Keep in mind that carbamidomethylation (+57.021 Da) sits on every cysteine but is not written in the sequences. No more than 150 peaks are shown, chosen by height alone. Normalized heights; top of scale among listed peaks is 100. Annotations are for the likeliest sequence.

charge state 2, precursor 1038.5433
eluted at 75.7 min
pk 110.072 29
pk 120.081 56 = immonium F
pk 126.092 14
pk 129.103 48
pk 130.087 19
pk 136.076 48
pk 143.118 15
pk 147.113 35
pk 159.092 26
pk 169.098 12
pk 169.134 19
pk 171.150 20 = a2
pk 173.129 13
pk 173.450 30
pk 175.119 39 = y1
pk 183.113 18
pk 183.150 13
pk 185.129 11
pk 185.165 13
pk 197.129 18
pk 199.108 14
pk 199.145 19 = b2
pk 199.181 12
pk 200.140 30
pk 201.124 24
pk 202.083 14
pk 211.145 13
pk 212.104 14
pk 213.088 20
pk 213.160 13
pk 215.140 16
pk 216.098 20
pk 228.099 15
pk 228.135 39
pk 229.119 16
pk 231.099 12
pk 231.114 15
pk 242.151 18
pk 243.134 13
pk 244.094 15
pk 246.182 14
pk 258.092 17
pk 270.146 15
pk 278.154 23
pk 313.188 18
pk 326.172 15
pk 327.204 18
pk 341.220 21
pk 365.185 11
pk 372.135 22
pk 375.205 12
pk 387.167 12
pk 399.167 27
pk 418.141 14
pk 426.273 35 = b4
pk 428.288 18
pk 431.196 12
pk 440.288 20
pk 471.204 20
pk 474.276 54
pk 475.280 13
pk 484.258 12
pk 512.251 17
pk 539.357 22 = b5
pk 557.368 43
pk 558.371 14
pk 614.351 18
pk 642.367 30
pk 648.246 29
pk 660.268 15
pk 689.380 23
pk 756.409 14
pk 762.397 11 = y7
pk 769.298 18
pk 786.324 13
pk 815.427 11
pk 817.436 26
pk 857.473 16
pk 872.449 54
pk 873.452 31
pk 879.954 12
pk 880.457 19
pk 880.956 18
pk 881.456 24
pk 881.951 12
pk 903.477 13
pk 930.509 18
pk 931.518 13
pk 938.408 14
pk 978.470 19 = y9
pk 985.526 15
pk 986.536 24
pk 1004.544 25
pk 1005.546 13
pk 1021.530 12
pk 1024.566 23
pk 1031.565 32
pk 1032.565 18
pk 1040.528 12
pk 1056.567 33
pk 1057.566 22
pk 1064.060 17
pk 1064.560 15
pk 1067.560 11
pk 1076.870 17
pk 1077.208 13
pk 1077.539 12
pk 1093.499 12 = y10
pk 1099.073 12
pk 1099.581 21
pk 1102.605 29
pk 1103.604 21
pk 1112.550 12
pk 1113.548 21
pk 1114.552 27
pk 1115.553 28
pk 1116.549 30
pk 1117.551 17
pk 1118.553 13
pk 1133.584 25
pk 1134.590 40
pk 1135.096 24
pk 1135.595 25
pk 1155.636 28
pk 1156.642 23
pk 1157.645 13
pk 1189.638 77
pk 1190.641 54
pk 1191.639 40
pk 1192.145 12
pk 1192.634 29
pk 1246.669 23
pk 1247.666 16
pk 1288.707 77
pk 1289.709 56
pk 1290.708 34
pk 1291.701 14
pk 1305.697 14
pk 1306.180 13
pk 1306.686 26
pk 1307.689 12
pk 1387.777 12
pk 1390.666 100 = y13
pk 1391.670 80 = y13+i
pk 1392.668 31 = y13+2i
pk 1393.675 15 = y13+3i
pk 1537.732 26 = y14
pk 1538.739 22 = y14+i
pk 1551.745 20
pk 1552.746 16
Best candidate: VVLNIFPSLDTDVCAASVR, 90%
Monoisotopic mass: 2075.0721 Da | Precursor error: -0.0 ppm | Share of listed intensity explained: 15% | Observed mass: 2075.072 Da
Looks chimeric with: STGFYCLLEFNGEPTIVK, charge 2, m/z 1038.01; its peaks: y1 147.113, y2 246.182, y5 557.368, y8 857.473, y9 1004.544, y10 1133.584, y11 1246.669

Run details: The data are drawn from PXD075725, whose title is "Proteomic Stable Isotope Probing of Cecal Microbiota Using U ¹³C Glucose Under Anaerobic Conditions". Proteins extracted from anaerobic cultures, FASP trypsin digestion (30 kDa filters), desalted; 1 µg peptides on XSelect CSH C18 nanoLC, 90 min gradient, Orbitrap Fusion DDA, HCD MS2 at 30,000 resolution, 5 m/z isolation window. Conditions of this sample: organism: mouse cecal microbiota; treatment: 100% U-13C glucose labelling; medium: deoxygenated M9 medium with 0.3 g/L sodium thioglycolate; setting: anaerobic incubation. The protease here was trypsin. Fragmentation was carried out by HCD, with Orbitrap Fusion Lumos as the instrument.